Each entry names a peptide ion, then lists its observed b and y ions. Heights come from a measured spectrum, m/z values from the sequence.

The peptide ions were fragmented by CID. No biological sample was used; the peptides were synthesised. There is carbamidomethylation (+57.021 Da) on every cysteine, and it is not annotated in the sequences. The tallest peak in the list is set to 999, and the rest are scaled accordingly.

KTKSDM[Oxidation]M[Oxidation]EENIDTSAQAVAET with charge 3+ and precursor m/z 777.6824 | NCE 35
223.142:3 (b4++)
230.150:1 (b2+)
249.108:15 (y2+)
280.656:1 (b5++)
320.145:23 (y3+)
354.173:11 (b6++)
358.245:10 (b3+)
419.214:7 (y4+)
427.691:9 (b7++)
445.277:1 (b4+)
490.251:11 (y5+)
492.212:15 (b8++)
556.734:58 (b9++)
560.304:31 (b5+)
613.755:29 (b10++)
618.309:34 (y6+)
670.297:194 (b11++)
689.346:50 (y7+)
707.339:27 (b6+)
727.811:136 (b12++)
778.334:8 (b13++)
821.850:70 (b14++)
854.375:9 (b7+)
857.369:49 (b15++)
877.426:30 (y9+)
921.398:68 (b16++)
956.917:292 (b17++)
983.417:14 (b8+)
992.453:38 (y10+)
1006.451:999 (b18++)
1041.970:671 (b19++)
1051.449:18 (y19++)
1105.537:19 (y11+)
1106.491:164 (b20++)
1112.460:2 (b9+)
1219.580:7 (y12+)
1226.503:3 (b10+)
1339.587:8 (b11+)
1348.623:3 (y13+)
1454.614:3 (b12+)

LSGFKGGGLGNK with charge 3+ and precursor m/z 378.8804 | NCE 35
147.113:2 (y1+)
159.592:1 (y3++)
201.123:117 (b2+)
216.134:1 (y4++)
244.645:1 (y5++)
258.145:1 (b3+)
261.156:1 (y2+)
267.158:1 (b5++)
273.156:1 (y6++)
301.666:4 (y7++)
318.177:11 (y3+)
324.179:2 (b7++)
352.690:1 (b8++)
365.714:7 (y8++)
405.213:1 (b4+)
409.232:3 (b9++)
431.261:2 (y4+)
437.743:1 (b10++)
439.248:22 (y9++)
467.759:999 (y10++)
488.283:3 (y5+)
494.764:7 (b11++)
511.275:744 (y11++)
533.308:1 (b5+)
545.304:2 (y6+)
590.330:1 (b6+)
602.326:9 (y7+)
647.351:1 (b7+)
704.373:4 (b8+)
730.421:1 (y8+)
817.457:1 (b9+)
874.478:1 (b10+)

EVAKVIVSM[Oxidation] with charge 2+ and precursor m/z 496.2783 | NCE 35
166.053:145 (y1+)
229.118:33 (b2+)
253.085:999 (y2+)
264.163:1 (b5++)
300.155:11 (b3+)
346.704:1 (y6++)
352.154:633 (y3+)
370.239:1 (b7++)
382.223:24 (y7++)
428.250:15 (b4+)
431.757:8 (y8++)
465.238:160 (y4+)
527.319:24 (b5+)
564.306:153 (y5+)
640.403:106 (b6+)
692.401:59 (y6+)
739.471:161 (b7+)
763.438:134 (y7+)
826.503:57 (b8+)
862.507:1 (y8+)

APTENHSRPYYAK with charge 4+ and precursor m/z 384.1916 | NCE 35
147.113:4 (y1+)
169.097:36 (b2+)
218.150:1 (y2+)
270.145:1 (b3+)
272.642:1 (y4++)
295.492:1 (y7+++)
298.479:1 (b8+++)
321.168:3 (y5++)
325.648:4 (b6++)
330.830:1 (b9+++)
341.179:16 (y8+++)
379.193:2 (y9+++)
399.187:7 (b4+)
399.219:7 (y6++)
422.207:10 (y10+++)
439.539:12 (b11+++)
442.735:26 (y7++)
447.215:3 (b8++)
455.890:685 (y11+++)
463.218:13 (b12+++)
488.241:999 (y12+++)
495.741:3 (b9++)
511.264:11 (y8++)
513.230:1 (b5+)
544.277:1 (y4+)
568.286:17 (y9++)
577.273:1 (b10++)
632.807:22 (y10++)
641.329:4 (y5+)
658.805:18 (b11++)
683.331:12 (y11++)
694.323:1 (b12++)
884.462:1 (y7+)
893.422:1 (b8+)
990.475:1 (b9+)

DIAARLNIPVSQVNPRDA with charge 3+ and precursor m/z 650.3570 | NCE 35
205.082:10 (y2+)
229.118:27 (b2+)
264.150:1 (b5++)
286.643:7 (y5++)
300.155:16 (b3+)
336.177:14 (y6++)
361.183:23 (y3+)
371.193:12 (b4+)
377.714:23 (b7++)
400.206:31 (y7++)
434.256:254 (b8++)
443.723:130 (y8++)
458.236:428 (y4+)
482.782:167 (b9++)
493.257:12 (y9++)
527.294:49 (b5+)
532.317:88 (b10++)
541.783:31 (y10++)
572.279:999 (y5+)
575.833:140 (b11++)
598.325:124 (y11++)
639.862:120 (b12++)
640.378:105 (b6+)
655.347:5 (y12++)
671.347:348 (y6+)
689.396:763 (b13++)
711.889:32 (y13++)
746.418:536 (b14++)
754.421:159 (b7+)
789.939:23 (y14++)
794.944:49 (b15++)
799.406:146 (y7+)
825.458:46 (y15++)
860.976:429 (y16++)
867.505:902 (b8+)
872.995:224 (b16++)
886.438:201 (y8+)
917.518:7 (y17++)
930.508:76 (b17++)
964.557:4 (b9+)
985.506:36 (y9+)
1063.626:148 (b10+)
1082.559:191 (y10+)
1150.658:23 (b11+)
1195.643:4 (y11+)
1278.716:11 (b12+)
1377.785:1 (b13+)
1491.828:1 (b14+)

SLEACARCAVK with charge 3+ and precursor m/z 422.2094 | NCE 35
147.113:22 (y1+)
159.113:5 (y3++)
201.123:999 (b2+)
239.128:3 (y4++)
246.181:13 (y2+)
317.179:13 (y5++)
317.218:13 (y3+)
330.166:134 (b3+)
352.697:27 (y6++)
394.690:179 (b7++)
401.203:60 (b4+)
432.713:117 (y7++)
468.231:888 (y8++)
474.705:24 (b8++)
477.249:15 (y4+)
510.223:32 (b9++)
559.758:29 (b10++)
561.234:4 (b5+)
589.294:194 (y10++)
633.350:14 (y5+)
704.387:3 (y6+)
788.372:7 (b7+)

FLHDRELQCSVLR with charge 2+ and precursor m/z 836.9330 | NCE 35
261.160:6 (b2+)
288.203:14 (y2+)
387.271:15 (y3+)
398.219:52 (b3+)
399.698:13 (b6++)
438.242:3 (y7++)
456.240:20 (b7++)
474.303:41 (y4+)
502.763:7 (y8++)
513.246:58 (b4+)
520.270:38 (b8++)
580.814:999 (y9++)
600.285:45 (b9++)
634.334:145 (y5+)
638.327:27 (y10++)
643.801:72 (b10++)
669.347:45 (b5+)
693.335:42 (b11++)
706.857:78 (y11++)
749.877:29 (b12++)
762.393:97 (y6+)
763.399:67 (y12++)
798.389:78 (b6+)
875.477:204 (y7+)
911.473:52 (b7+)
1004.519:189 (y8+)
1039.532:95 (b8+)
1160.620:44 (y9+)
1199.563:26 (b9+)
1275.647:1 (y10+)
1286.595:36 (b10+)
1385.663:62 (b11+)
1412.706:1 (y11+)
1498.747:152 (b12+)

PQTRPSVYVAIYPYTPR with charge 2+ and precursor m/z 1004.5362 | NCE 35
327.166:50 (b3+)
465.246:73 (b8++)
483.267:391 (b4+)
490.764:6 (y8++)
536.283:23 (y4+)
540.298:7 (y9++)
550.298:80 (b10++)
580.320:14 (b5+)
606.840:29 (b11++)
633.336:573 (y5+)
667.352:30 (b6+)
671.364:38 (y11++)
688.372:112 (b12++)
714.880:20 (y12++)
763.406:44 (y13++)
766.421:95 (b7+)
796.399:295 (y6+)
841.457:148 (y14++)
868.954:78 (b15++)
891.981:175 (y15++)
909.483:160 (y7+)
917.480:51 (b16++)
929.484:224 (b8+)
980.520:311 (y8+)
1028.552:75 (b9+)
1079.588:229 (y9+)
1099.589:218 (b10+)
1212.674:350 (b11+)
1242.652:335 (y10+)
1341.720:176 (y11+)
1375.737:844 (b12+)
1428.752:38 (y12+)
1472.790:9 (b13+)
1525.805:999 (y13+)
1635.853:62 (b14+)
1736.901:135 (b15+)
1833.953:64 (b16+)

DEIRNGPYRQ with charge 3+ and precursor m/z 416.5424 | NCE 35
147.076:27 (y1+)
152.092:1 (y2++)
233.624:2 (y3++)
245.077:252 (b2+)
257.635:15 (b4++)
282.150:169 (y4++)
303.178:29 (y2+)
310.661:49 (y5++)
314.656:16 (b5++)
343.167:61 (b6++)
358.161:33 (b3+)
367.683:42 (y6++)
391.693:17 (b7++)
445.733:220 (y7++)
466.241:52 (y3+)
473.225:7 (b8++)
502.275:999 (y8++)
514.262:14 (b4+)
551.275:78 (b9++)
563.294:78 (y4+)
566.797:18 (y9++)
620.315:8 (y5+)
628.305:15 (b5+)
685.326:24 (b6+)
734.358:6 (y6+)
890.459:1 (y7+)

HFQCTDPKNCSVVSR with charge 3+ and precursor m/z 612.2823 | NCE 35
175.119:1 (y1+)
181.113:1 (y3++)
207.100:1 (b3++)
262.151:6 (y2+)
274.164:1 (y5++)
285.135:16 (b2+)
287.116:1 (b4++)
361.219:8 (y3+)
395.153:8 (b6++)
411.200:3 (y7++)
413.193:4 (b3+)
460.288:6 (y4+)
475.248:18 (y8++)
523.774:999 (y9++)
547.320:19 (y5+)
564.748:10 (b9++)
573.224:13 (b4+)
581.288:20 (y10++)
631.812:5 (y11++)
644.763:4 (b10++)
674.271:4 (b5+)
688.280:2 (b11++)
707.350:18 (y6+)
711.827:8 (y12++)
775.856:47 (y13++)
787.348:3 (b13++)
789.298:624 (b6+)
821.393:74 (y7+)
830.864:2 (b14++)
849.390:76 (y14++)
886.351:2 (b7+)
949.488:3 (y8+)
1014.446:4 (b8+)
1046.541:8 (y9+)
1161.568:1 (y10+)

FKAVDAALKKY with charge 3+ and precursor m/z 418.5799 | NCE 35
155.592:1 (y2++)
174.108:1 (b3++)
182.081:32 (y1+)
219.639:1 (y3++)
223.642:1 (b4++)
276.171:120 (b2+)
276.181:120 (y4++)
281.155:5 (b5++)
310.176:34 (y2+)
311.700:41 (y5++)
316.674:7 (b6++)
347.208:527 (b3+)
347.218:527 (y6++)
352.192:6 (b7++)
408.734:7 (b8++)
438.271:37 (y3+)
446.276:10 (b4+)
454.266:86 (y8++)
472.782:18 (b9++)
489.785:999 (y9++)
536.829:33 (b10++)
551.355:69 (y4+)
553.832:174 (y10++)
561.303:156 (b5+)
622.392:32 (y5+)
632.340:22 (b6+)
693.429:27 (y6+)
703.377:19 (b7+)
808.456:42 (y7+)
816.461:12 (b8+)
907.525:2 (y8+)
944.556:6 (b9+)
978.562:2 (y9+)

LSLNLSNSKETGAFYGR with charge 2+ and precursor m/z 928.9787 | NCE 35
314.207:8 (b3+)
395.204:144 (y3+)
428.250:92 (b4+)
479.272:45 (b9++)
541.334:88 (b5+)
542.272:301 (y4+)
558.278:27 (y10++)
594.317:22 (b11++)
613.309:112 (y5+)
615.299:28 (y11++)
622.828:5 (b12++)
628.366:52 (b6+)
658.346:8 (b13++)
658.815:94 (y12++)
670.331:321 (y6+)
715.357:113 (y13++)
742.409:42 (b7+)
771.378:658 (y7+)
772.379:723 (y14++)
813.412:25 (b15++)
828.921:639 (y15++)
829.441:639 (b8+)
841.923:6 (b16++)
872.437:354 (y16++)
900.421:710 (y8+)
957.536:60 (b9+)
1028.516:302 (y9+)
1086.579:243 (b10+)
1115.548:381 (y10+)
1187.627:105 (b11+)
1229.591:459 (y11+)
1244.648:28 (b12+)
1315.685:91 (b13+)
1316.623:999 (y12+)
1429.707:175 (y13+)
1462.754:59 (b14+)
1543.750:72 (y14+)
1625.817:60 (b15+)
1656.834:14 (y15+)
1682.838:25 (b16+)

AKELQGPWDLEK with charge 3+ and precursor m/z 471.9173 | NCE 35
147.113:30 (y1+)
165.095:1 (b3++)
195.123:6 (y3++)
200.139:62 (b2+)
252.637:6 (y4++)
276.155:44 (y2+)
285.666:258 (b5++)
314.177:70 (b6++)
329.182:29 (b3+)
345.676:12 (y5++)
362.703:20 (b7++)
389.239:73 (y3+)
394.203:641 (y6++)
422.714:999 (y7++)
442.266:151 (b4+)
455.743:41 (b8++)
486.743:114 (y8++)
504.266:212 (y4+)
513.256:46 (b9++)
543.285:28 (y9++)
569.798:21 (b10++)
570.325:284 (b5+)
607.806:134 (y10++)
627.346:210 (b6+)
634.320:82 (b11++)
671.854:74 (y11++)
690.346:163 (y5+)
724.399:3 (b7+)
787.398:192 (y6+)
844.420:399 (y7+)
910.478:2 (b8+)
972.479:3 (y8+)
1025.505:3 (b9+)
1138.589:1 (b10+)

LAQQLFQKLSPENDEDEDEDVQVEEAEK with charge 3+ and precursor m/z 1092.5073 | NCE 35
313.187:1 (b3+)
347.193:24 (y3+)
352.677:1 (y6++)
441.246:15 (b4+)
466.240:4 (y8++)
476.235:57 (y4+)
479.279:1 (b8++)
523.754:1 (y9++)
535.821:12 (b9++)
554.330:40 (b5+)
579.338:24 (b10++)
588.275:12 (y10++)
605.278:172 (y5+)
627.864:10 (b11++)
645.788:10 (y11++)
692.385:7 (b12++)
701.398:54 (b6+)
704.346:152 (y6+)
710.310:1 (y12++)
749.407:18 (b13++)
829.457:92 (b7+)
832.344:272 (y14++)
832.405:272 (y7+)
871.441:41 (b15++)
928.955:49 (b16++)
931.473:128 (y8+)
946.879:42 (y16++)
957.552:69 (b8+)
993.476:95 (b17++)
1011.401:8 (y17++)
1046.500:193 (y9+)
1050.990:233 (b18++)
1070.636:314 (b9+)
1157.668:999 (b10+)
1159.985:109 (y20++)
1175.543:125 (y10+)
1224.033:112 (y21++)
1254.720:7 (b11+)
1288.062:78 (y22++)
1290.570:164 (y11+)
1383.763:69 (b12+)
1419.612:110 (y12+)
1497.806:20 (b13+)
1534.639:112 (y13+)
1612.833:9 (b14+)
1663.682:47 (y14+)
1741.875:8 (b15+)
1778.709:31 (y15+)
1856.902:8 (b16+)
1892.752:22 (y16+)
1985.945:8 (b17+)